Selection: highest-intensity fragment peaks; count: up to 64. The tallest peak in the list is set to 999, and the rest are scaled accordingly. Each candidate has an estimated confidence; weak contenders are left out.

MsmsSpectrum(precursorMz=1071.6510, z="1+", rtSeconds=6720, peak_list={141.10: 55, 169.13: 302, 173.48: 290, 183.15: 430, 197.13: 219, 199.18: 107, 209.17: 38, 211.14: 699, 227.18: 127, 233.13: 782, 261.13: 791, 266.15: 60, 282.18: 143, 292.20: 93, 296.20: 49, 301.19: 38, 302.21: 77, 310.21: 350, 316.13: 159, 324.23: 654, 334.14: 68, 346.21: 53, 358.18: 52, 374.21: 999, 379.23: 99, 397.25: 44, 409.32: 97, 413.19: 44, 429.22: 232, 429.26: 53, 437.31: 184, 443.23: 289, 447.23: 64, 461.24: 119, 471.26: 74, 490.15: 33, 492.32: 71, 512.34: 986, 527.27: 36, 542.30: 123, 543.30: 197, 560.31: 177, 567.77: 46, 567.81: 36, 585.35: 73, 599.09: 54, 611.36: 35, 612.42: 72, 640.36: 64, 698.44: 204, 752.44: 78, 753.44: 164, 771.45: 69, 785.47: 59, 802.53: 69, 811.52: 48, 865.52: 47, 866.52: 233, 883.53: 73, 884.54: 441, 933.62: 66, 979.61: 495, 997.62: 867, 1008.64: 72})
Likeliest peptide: M[Oxidation]LLSVPLLLG (99%)
Elemental formula: C50H90N10O13S | Calculated mass: 1070.6410 Da | Precursor mass error: +2.6 ppm | Explained intensity: 46% | Bonds covered: 6 of 9 | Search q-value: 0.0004 | Protein: Calreticulin (CALR, P27797) | Species: Homo sapiens | Observed mass: 1070.644 Da | Order not shown by the fragments: M1-L2, P6-L7, L9-G10
Interpreted peaks: 197.13 [b(2)-64]; 233.13 [a(2)]; 261.13 [b(2)]; 302.21 [y(3)]; 310.21 [b(3)-64]; 324.23 [internal PLL]; 346.21 [a(3)]; 374.21 [b(3)]; 397.25 [b(4)-64]; 437.31 [internal PLLL]; 461.24 [b(4)]; 512.34 [y(5)]; 542.30 [b(5)-18]; 560.31 [b(5)]; 698.44 [y(7)]; 752.44 [b(7)-18]; 865.52 [b(8)-18]; 883.53 [b(8)]

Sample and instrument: Species of origin: Homo sapiens. Sample conditions: run type: fraction series; strain: SK-N-MC expressing HLA-A*02:01; material: cells; health: Ewing sarcoma; treatment: untreated; extract: HLA class I peptides (bb7.2 immunoprecipitation); fraction: 6. The analysis was done without digesting the sample with a protease. MS instrument: Orbitrap Fusion.